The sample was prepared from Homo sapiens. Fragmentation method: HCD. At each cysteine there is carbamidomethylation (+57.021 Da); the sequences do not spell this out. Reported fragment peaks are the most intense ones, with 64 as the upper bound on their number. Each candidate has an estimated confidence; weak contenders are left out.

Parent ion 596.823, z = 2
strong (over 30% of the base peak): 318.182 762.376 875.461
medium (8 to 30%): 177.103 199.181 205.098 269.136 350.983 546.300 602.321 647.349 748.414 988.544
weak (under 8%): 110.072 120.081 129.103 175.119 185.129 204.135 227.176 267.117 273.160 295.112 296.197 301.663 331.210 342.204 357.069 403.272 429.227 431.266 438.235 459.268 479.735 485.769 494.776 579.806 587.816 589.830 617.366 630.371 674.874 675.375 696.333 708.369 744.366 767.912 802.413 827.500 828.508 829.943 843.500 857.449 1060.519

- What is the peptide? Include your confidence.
  GFLIDTSQGVR - 0.99

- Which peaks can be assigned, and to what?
  175.12 = y1+ +R; 331.21 = y3+ +GV; 459.27 = y4+ +Q; 762.38 = y7+ +DTS; 875.46 = y8+ +I; 438.24 = y8++; 988.54 = y9+ +L; 494.78 = y9++; 205.10 = b2+ +GF; 318.18 = b3+ +L; 431.27 = b4+ +I; 744.37 = y7-H2O+; 857.45 = y8-H2O+; 429.23 = y8-H2O++; 485.77 = y9-H2O++; 177.10 = a2+; 403.27 = a4+; 587.82 = p-H2O++; 199.18 = int LI-CO; 227.18 = int LI; 342.20 = int LID; 120.08 = Imm-F

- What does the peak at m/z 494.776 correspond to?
  m/z 494.776 is y9++: the last 9 residues (LIDTSQGVR), charge 2+.

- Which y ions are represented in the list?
  y1, y3, y4, y7, y8 and y9.

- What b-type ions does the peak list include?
  b2, b3 and b4.